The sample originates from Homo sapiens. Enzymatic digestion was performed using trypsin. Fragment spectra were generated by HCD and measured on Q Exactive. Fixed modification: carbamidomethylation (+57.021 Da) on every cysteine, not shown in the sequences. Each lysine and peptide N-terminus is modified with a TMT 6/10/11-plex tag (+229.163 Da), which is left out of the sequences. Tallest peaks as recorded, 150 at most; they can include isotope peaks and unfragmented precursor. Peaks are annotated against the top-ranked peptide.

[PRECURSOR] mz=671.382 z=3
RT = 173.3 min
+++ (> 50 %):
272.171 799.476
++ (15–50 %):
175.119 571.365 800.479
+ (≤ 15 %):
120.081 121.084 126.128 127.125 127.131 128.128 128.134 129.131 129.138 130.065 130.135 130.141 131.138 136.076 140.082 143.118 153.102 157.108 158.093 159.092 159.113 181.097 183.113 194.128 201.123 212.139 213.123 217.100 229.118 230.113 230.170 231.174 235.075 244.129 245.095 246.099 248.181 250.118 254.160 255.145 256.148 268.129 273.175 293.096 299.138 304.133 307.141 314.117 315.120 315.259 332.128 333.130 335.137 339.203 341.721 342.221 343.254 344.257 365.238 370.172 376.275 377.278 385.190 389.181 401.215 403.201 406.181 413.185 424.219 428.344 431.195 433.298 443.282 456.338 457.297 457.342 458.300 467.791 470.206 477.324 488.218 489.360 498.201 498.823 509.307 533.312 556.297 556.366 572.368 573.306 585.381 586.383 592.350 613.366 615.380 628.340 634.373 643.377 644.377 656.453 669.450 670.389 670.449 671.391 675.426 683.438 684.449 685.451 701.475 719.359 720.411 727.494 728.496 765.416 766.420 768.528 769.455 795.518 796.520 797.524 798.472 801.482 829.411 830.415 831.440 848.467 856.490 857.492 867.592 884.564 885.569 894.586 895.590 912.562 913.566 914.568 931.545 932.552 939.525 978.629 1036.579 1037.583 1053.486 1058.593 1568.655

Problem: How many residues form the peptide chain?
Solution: It has 16 residues.

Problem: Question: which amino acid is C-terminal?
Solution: Residue: arginine (R).

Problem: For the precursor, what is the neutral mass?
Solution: First m/z − 1.00728, then × 3: 2011.124 Da.

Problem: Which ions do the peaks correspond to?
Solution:
ion	m/z
reporter ion	126.128
reporter ion	127.125
reporter ion	127.131
reporter ion	128.128
reporter ion	128.134
reporter ion	129.131
reporter ion	129.138
reporter ion	130.135
reporter ion	130.141
reporter ion	131.138
y1-H2O	157.108
y1-NH3	158.093
y1	175.119
int(LD-CO)	201.123
int(PM(+15.99)-CO)	217.100
int(LD)	229.118
cleaved tag	230.170
cleaved tag iso1	231.174
int(M(+15.99)S)	235.075
int(SVG)	244.129
int(PM(+15.99))	245.095
int(PM(+15.99)) iso1	246.099
y2-H2O	254.160
y2-NH3	255.145
y2-NH3 iso1	256.148
y2	272.171
y2 iso1	273.175
int(PM(+15.99)S-H2O)	314.117
int(PM(+15.99)S-H2O) iso1	315.120
a1	315.259
int(PM(+15.99)S)	332.128
int(PM(+15.99)S) iso1	333.130
b1	343.254
b1 iso1	344.257
y3-NH3	370.172
a2	428.344
int(PM(+15.99)SV)	431.195
b2	456.338
b2 iso1	457.342
int(PM(+15.99)SVG)	488.218
b3	571.365
b3 iso1	572.368
y5	613.366
a4	656.453
b4	684.449
b4 iso1	685.451
y7	769.455
b5	799.476
b5 iso1	800.479
b5 iso2	801.482
y8	856.490
y8 iso1	857.492
a6	884.564
a6 iso1	885.569
b6	912.562
b6 iso1	913.566
b6 iso2	914.568
y9-CH4SO	939.525
y10-CH4SO	1036.579
y10-CH4SO iso1	1037.583

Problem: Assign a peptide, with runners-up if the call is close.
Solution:
1. ILDIDIPM(+15.99)SVGIIDPR 99%